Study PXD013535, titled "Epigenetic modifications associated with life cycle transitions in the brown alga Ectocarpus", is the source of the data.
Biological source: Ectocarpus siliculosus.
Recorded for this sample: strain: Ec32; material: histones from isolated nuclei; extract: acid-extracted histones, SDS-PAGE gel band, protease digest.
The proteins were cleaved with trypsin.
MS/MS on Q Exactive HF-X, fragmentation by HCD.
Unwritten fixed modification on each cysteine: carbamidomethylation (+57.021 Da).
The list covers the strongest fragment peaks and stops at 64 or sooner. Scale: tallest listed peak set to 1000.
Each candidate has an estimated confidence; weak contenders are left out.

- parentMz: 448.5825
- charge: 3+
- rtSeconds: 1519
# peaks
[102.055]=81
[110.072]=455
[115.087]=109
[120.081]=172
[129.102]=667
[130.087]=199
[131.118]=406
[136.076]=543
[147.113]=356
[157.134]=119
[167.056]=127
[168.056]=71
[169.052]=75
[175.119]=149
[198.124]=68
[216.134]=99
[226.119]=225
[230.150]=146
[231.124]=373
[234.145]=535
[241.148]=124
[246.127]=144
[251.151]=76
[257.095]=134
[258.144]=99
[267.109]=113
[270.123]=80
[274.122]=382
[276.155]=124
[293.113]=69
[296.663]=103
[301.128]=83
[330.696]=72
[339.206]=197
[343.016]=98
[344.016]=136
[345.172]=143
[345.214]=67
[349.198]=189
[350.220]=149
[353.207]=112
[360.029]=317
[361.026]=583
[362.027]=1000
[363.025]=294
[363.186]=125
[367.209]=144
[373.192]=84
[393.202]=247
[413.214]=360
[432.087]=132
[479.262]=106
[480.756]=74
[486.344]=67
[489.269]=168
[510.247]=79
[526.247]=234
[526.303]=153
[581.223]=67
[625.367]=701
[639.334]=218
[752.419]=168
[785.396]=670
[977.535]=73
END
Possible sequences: {"TKHPQLLYESK": "almost certain, 99%"}
Molecular formula: C61H98N16O18; Matched intensity: 34%; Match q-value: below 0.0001; Source protein: Casein kinase I (CK, D7FMN1); Species: Ectocarpus siliculosus; Neutral mass: 1342.726 Da
Peak labels: 102.055 imm. E; 110.072 imm. H; 129.102 y1-H2O; 130.087 y1-NH3; 136.076 imm. Y; 147.113 y1; 216.134 y2-H2O; 230.150 b2; 234.145 y2; 296.663 b5++; 349.198 b3-H2O; 353.207 b6++; 363.186 y3; 367.209 b3; 480.756 y8-NH3++; 489.269 y8++; 526.247 y4; 639.334 y5; 752.419 y6; 977.535 y8